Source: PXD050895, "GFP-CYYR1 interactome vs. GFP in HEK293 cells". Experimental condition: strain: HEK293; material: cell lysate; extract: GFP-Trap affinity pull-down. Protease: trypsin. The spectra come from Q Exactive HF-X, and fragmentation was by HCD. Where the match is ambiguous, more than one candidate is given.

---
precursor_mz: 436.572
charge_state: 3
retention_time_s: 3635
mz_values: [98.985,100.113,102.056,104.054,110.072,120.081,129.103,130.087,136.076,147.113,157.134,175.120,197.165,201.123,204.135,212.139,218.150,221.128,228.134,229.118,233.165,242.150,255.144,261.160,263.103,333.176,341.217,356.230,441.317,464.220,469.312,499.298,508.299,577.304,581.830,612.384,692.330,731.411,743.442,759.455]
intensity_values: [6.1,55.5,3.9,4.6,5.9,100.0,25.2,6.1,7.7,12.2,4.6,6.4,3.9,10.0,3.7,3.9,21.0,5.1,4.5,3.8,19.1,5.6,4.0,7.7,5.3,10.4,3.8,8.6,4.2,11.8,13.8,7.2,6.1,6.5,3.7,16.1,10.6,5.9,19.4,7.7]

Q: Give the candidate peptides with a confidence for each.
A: KVQIFDLMDAK, 0.99

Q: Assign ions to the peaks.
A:
147.113,y1
218.150,y2
333.176,y3
464.220,y4
577.304,y5
692.330,y6
356.230,b3
469.312,b4
731.411,b6
129.103,y1-H2O
130.087,y1-NH3
201.123,y2-NH3
441.317,a4
228.134,int(VQ)
229.118,int(DL)
233.165,int(IF-CO)
242.150,int(QI)
261.160,int(IF)
263.103,int(FD)
341.217,int(VQI)
104.054,Imm-M
120.081,Imm-F

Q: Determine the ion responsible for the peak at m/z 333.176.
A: m/z 333.176 is identified as y3, representing the last 3 residues (DAK), charge 1+.

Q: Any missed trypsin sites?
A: No cut occurred after K1, so the count is 1.